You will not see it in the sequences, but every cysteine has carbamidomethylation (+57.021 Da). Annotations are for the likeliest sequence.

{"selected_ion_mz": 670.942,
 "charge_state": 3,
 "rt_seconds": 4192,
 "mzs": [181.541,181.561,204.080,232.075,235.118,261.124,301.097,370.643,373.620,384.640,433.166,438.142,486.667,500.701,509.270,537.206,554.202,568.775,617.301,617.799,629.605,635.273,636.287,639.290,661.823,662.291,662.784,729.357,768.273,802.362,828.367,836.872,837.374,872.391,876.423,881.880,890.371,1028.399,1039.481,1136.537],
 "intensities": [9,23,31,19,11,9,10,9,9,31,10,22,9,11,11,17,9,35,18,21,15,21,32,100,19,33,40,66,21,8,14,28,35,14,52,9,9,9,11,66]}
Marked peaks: 509.270 -> y5, 729.357 -> y7, 876.423 -> y8, 1039.481 -> y9, 1136.537 -> y10, 568.775 -> y10++, 890.371 -> y15++, 232.075 -> b2, 373.620 -> b6++, 438.142 -> b7++, 486.667 -> b8++, 204.080 -> a2
Likeliest peptide: CACSNH[Oxidation]EPYFGYSGAFK (prob. 40%)
Neutral mass: 2009.804 Da

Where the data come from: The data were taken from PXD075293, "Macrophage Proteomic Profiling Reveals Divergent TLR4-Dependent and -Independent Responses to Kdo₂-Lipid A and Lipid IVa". The sample comes from Mus musculus. For digestion, trypsin was used. Spectra from LTQ Orbitrap Elite, fragmentation method HCD.